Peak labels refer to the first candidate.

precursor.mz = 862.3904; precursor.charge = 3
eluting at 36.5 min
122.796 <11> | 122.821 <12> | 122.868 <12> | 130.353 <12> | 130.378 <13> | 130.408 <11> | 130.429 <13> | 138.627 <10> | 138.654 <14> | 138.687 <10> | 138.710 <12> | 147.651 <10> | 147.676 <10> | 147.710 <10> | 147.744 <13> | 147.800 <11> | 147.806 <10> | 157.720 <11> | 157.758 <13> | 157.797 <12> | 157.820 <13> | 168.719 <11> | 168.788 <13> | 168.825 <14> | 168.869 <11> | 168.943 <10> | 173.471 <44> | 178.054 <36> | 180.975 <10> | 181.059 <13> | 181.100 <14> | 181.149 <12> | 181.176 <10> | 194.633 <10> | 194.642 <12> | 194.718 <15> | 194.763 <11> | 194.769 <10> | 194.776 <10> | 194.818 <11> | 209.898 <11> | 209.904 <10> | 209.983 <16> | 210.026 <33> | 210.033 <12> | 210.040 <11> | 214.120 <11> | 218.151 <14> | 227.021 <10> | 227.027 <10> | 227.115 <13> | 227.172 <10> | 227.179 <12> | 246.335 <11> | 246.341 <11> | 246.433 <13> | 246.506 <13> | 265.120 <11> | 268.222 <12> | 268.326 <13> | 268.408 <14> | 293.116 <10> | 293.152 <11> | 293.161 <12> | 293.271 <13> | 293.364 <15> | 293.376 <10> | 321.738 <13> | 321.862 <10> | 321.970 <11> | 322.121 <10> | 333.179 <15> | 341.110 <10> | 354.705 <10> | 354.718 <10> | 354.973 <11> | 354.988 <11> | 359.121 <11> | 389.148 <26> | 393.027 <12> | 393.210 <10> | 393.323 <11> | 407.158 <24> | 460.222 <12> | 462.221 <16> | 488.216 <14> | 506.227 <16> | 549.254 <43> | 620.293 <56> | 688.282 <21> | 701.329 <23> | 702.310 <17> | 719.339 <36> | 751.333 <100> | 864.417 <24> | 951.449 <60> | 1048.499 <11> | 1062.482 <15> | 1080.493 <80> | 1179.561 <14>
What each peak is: 751.333: y(7); 1080.493: y(10); 951.449: y(9); 620.293: y(6); 549.254: y(5); 719.339: b(6); 389.148: b(3)-H2O; 864.417: y(8); 407.158: b(3); 701.329: b(6)-H2O; 702.310: b(6)-NH3; 506.227: b(4); 462.221: y(4); 333.179: y(3); 1062.482: y(10)-H2O; 488.216: b(4)-H2O; 1179.561: y(11); 218.151: y(2); 265.120: a(2); 1048.499: b(9); 359.121: int. END; 341.110: int. END-H2O; 293.116: b(2)
First choice: EYNVNVTDIENDVESIMASEDAK
Confidence: 0.99
Other candidates: none found
Elemental formula: C107H169N27O45S; Precursor mass error: +0.3 ppm; Explained intensity: 40%; Bonds covered: 15 of 22; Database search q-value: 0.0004; Precursor neutral mass: 2584.149 Da

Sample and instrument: The specimen is from Candidatus Kuenenia stuttgartensis. Experimental condition: run type: fraction series; strain: CSTR1; material: cell extract; extract: size exclusion fraction F4 (0.5 mL); fraction: F4. Protein digestion was performed with trypsin. The instrument in this experiment was Orbitrap Fusion; ions were fragmented by HCD.